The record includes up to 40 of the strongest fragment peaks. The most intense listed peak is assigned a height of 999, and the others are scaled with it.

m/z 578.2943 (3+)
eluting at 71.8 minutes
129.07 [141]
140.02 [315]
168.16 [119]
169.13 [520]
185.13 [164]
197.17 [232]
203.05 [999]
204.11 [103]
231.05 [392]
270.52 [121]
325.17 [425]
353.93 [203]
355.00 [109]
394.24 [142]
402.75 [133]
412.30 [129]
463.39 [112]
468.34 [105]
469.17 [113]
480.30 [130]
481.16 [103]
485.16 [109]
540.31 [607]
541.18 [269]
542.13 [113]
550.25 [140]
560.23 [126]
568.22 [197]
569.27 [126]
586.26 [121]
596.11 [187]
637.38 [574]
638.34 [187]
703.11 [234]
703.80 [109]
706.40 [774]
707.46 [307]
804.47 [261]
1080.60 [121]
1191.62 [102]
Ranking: {"TEPVQSSSLPS(+79.97)PPAKK": "fairly confident"}
Modified residues: phosphorylation on S11
Formula: C72H122N19O28P
Calculated mass: 1731.8444 Da
Error: +9.6 ppm
Backbone bonds with an ion: 4 of 15
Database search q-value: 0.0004
Stretches of unproven order: T1-E2, V4-L9, P10-S11, P12-K16
Peak labels:
m/z 203.05: a2
m/z 706.40: y7-H3PO4
m/z 540.31: y5
m/z 231.05: b2
m/z 541.18: y5 isotope
m/z 804.47: y7
m/z 353.93: y7-H3PO4++
m/z 129.07: y1-H2O
m/z 402.75: y7++
m/z 1080.60: y11-H3PO4
m/z 703.80: y13++

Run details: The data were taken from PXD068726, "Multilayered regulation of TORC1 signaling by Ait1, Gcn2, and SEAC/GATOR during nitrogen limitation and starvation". Species sampled: Saccharomyces cerevisiae. The proteins were cleaved with trypsin. Data acquired on Orbitrap Fusion Lumos. Expect fragment mass errors of up to 0.5 m/z.